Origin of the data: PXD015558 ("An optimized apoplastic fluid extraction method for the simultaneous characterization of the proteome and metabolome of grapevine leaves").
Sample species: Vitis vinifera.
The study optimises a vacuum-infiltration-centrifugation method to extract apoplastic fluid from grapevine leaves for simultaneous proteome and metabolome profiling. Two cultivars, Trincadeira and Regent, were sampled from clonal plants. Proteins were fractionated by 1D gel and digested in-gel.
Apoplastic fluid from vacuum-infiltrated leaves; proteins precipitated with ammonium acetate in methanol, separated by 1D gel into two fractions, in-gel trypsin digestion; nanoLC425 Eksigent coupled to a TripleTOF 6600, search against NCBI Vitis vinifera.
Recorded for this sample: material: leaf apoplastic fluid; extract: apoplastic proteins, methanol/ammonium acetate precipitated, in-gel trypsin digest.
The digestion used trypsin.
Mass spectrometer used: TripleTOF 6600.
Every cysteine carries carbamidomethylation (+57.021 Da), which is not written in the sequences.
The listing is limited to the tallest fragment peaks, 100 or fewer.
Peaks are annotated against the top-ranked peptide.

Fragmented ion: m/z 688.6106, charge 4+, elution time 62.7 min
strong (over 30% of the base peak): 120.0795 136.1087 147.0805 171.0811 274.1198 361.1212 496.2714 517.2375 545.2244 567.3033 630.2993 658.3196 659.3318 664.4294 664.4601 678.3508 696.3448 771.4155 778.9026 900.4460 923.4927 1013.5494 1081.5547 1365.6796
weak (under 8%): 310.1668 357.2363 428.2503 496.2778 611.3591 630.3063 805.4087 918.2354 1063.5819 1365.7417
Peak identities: y2-NH3^2+ (147.0805), b2 (274.1198), y2 (310.1668), int. CEA (361.1212), y4 (496.2778), a5 (517.2375), b5 (545.2244), y5 (567.3033), b6 (658.3196), y6-H2O (678.3508), y6 (696.3448), b7 (771.4155), y8 (923.4927), y10-H2O (1063.5819), y10 (1081.5547), y13-NH3 (1365.6796)
Peptide matches:
1) LCEAALIATDPTITSLGTNLEASVYK (confidence 0.90)
Modifications: only the fixed ones | Monoisotopic mass: 2750.4048 Da | Share of listed intensity explained: 58% | Bond coverage: 10 of 25 | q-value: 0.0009 | Measured neutral mass: 2750.413 Da | Order not fixed by the main ion series: L1-C2, E3-A5, A8-L16, G17-T18, N19-L20, S23-V24, Y25-K26